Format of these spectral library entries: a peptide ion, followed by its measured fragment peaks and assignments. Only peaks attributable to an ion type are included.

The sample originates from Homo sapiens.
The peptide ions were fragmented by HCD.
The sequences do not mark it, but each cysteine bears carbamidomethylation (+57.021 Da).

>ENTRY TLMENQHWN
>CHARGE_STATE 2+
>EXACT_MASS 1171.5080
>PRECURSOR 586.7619
No. | mz | Relative | Ion
1 | 110.072 | 55 | imm(H)
2 | 133.061 | 18 | y1+
3 | 159.092 | 51 | imm(W)
4 | 187.144 | 999 | a2+
5 | 215.139 | 285 | b2+
6 | 233.095 | 40 | internal ME-CO
7 | 243.109 | 16 | internal NQ
8 | 261.090 | 53 | internal ME
9 | 266.124 | 17 | internal QH
10 | 296.150 | 25 | internal HW-CO
11 | 302.113 | 47 | y2-NH3+
12 | 319.140 | 36 | y2+
13 | 324.146 | 54 | internal HW
14 | 346.179 | 13 | b3+
15 | 372.152 | 15 | internal ENQ
16 | 375.133 | 17 | internal MEN
17 | 380.168 | 55 | internal NQH
18 | 439.173 | 16 | y3-NH3+
19 | 456.199 | 153 | y3+
20 | 503.193 | 22 | internal MENQ
21 | 509.211 | 57 | internal ENQH
22 | 566.246 | 36 | y4-H2O+
23 | 567.234 | 25 | y4-NH3+
24 | 584.261 | 21 | y4+
25 | 681.275 | 29 | y5-NH3+
26 | 698.300 | 107 | y5+
27 | 809.329 | 55 | y6-H2O+
28 | 810.314 | 63 | y6-NH3+
29 | 827.338 | 153 | y6+
30 | 941.356 | 82 | y7-NH3+
31 | 958.383 | 247 | y7+
$$$$
How sure: 99%

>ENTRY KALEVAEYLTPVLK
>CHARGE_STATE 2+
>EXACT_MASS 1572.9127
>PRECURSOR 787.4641
No. | mz | Relative | Ion
1 | 129.102 | 636 | y1-H2O+
2 | 130.086 | 88 | y1-NH3+
3 | 136.076 | 155 | imm(Y)
4 | 147.113 | 215 | y1+
5 | 169.133 | 106 | internal PV-CO
6 | 182.129 | 24 | b2-H2O+
7 | 183.112 | 43 | b2-NH3+
8 | 197.129 | 170 | internal PV
9 | 199.107 | 25 | internal TP
10 | 200.139 | 151 | b2+
11 | 215.138 | 40 | internal LT
12 | 242.187 | 30 | y2-H2O+
13 | 243.133 | 108 | internal LE
14 | 260.197 | 377 | y2+
15 | 295.212 | 133 | b3-H2O+
16 | 310.213 | 114 | internal PVL
17 | 313.224 | 173 | b3+
18 | 314.170 | 46 | internal ALE
19 | 342.203 | 29 | internal LEV
20 | 364.152 | 25 | internal AEY
21 | 413.238 | 31 | internal ALEV
22 | 424.253 | 151 | b4-H2O+
23 | 425.242 | 29 | b4-NH3+
24 | 442.265 | 135 | b4+
25 | 456.317 | 999 | y4+
26 | 513.337 | 118 | a5+
27 | 523.327 | 83 | b5-H2O+
28 | 541.335 | 320 | b5+
29 | 550.806 | 38 | b10-H2O++
30 | 557.365 | 228 | y5+
31 | 599.330 | 87 | b11-H2O++
32 | 612.370 | 133 | b6+
33 | 670.450 | 116 | y6+
34 | 741.412 | 137 | b7+
35 | 778.452 | 123 | prec-H2O++
36 | 778.959 | 134 | prec-NH3++
37 | 833.515 | 239 | y7+
38 | 904.479 | 112 | b8+
39 | 962.556 | 282 | y8+
40 | 1017.566 | 221 | b9+
41 | 1033.593 | 700 | y9+
42 | 1100.600 | 169 | b10-H2O+
43 | 1118.609 | 431 | b10+
44 | 1132.658 | 425 | y10+
45 | 1261.710 | 223 | y11+
46 | 1314.737 | 126 | b12+
47 | 1315.736 | 128 | b12+ iso1
48 | 1374.785 | 260 | y12+
49 | 1445.828 | 236 | y13+
$$$$
How sure: 99%

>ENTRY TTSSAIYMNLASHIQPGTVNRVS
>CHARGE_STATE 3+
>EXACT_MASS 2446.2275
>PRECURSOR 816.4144
No. | mz | Relative | Ion
1 | 136.075 | 69 | imm(Y)
2 | 175.107 | 171 | a2+
3 | 185.091 | 159 | b2-H2O+
4 | 203.103 | 131 | b2+
5 | 226.119 | 44 | internal QP
6 | 228.098 | 59 | internal SSA-H2O
7 | 246.108 | 37 | internal SSA
8 | 272.123 | 143 | b3-H2O+
9 | 359.154 | 46 | b4-H2O+
10 | 430.189 | 153 | b5-H2O+
11 | 448.201 | 80 | b5+
12 | 543.278 | 58 | b6-H2O+
13 | 604.328 | 55 | y11++
14 | 647.843 | 58 | y12++
15 | 683.364 | 46 | y13++
16 | 796.925 | 190 | y15++
17 | 829.449 | 883 | y8+
18 | 862.440 | 174 | y16++
19 | 862.944 | 215 | y16++ iso1
20 | 935.471 | 62 | y17-NH3++
21 | 943.979 | 999 | y17++
22 | 957.516 | 329 | y9+
23 | 1000.521 | 518 | y18++
24 | 1036.032 | 180 | y19++
25 | 1070.577 | 157 | y10+
26 | 1079.555 | 175 | y20++
27 | 1123.064 | 323 | y21++
28 | 1207.647 | 78 | y11+
29 | 1294.688 | 84 | y12+
$$$$
How sure: 99%

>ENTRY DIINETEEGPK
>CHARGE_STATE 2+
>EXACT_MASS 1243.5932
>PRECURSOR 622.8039
No. | mz | Relative | Ion
1 | 129.102 | 98 | y1-H2O+
2 | 130.086 | 13 | y1-NH3+
3 | 147.112 | 28 | y1+
4 | 155.081 | 15 | internal GP
5 | 201.123 | 999 | a2+
6 | 211.106 | 13 | b2-H2O+
7 | 216.098 | 11 | internal NE-CO
8 | 228.134 | 95 | internal IN
9 | 229.118 | 546 | b2+
10 | 244.092 | 55 | internal NE
11 | 244.165 | 29 | y2+
12 | 301.187 | 191 | y3+
13 | 342.201 | 67 | b3+
14 | 357.175 | 14 | internal INE
15 | 412.219 | 20 | y4-H2O+
16 | 430.227 | 85 | y4+
17 | 456.245 | 18 | b4+
18 | 508.746 | 51 | y9++
19 | 559.269 | 113 | y5+
20 | 660.318 | 279 | y6+
21 | 771.353 | 58 | y7-H2O+
22 | 789.362 | 248 | y7+
23 | 885.394 | 58 | y8-H2O+
24 | 886.380 | 138 | y8-NH3+
25 | 903.405 | 991 | y8+
26 | 999.463 | 62 | y9-NH3+
27 | 1016.489 | 434 | y9+
$$$$
How sure: 99%

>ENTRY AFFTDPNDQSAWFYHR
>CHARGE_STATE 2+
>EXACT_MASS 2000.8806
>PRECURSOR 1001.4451
No. | mz | Relative | Ion
1 | 120.081 | 610 | imm(F)
2 | 136.075 | 295 | imm(Y)
3 | 175.118 | 109 | y1+
4 | 185.093 | 111 | internal DP-CO
5 | 191.116 | 185 | a2+
6 | 213.086 | 528 | internal DP
7 | 219.112 | 505 | b2+
8 | 249.121 | 204 | internal FT
9 | 312.177 | 138 | y2+
10 | 475.240 | 244 | y3+
11 | 710.822 | 771 | y11++
12 | 808.382 | 491 | y5+
13 | 966.454 | 168 | y7+
14 | 1094.517 | 612 | y8+
15 | 1420.633 | 999 | y11+
$$$$
How sure: 99%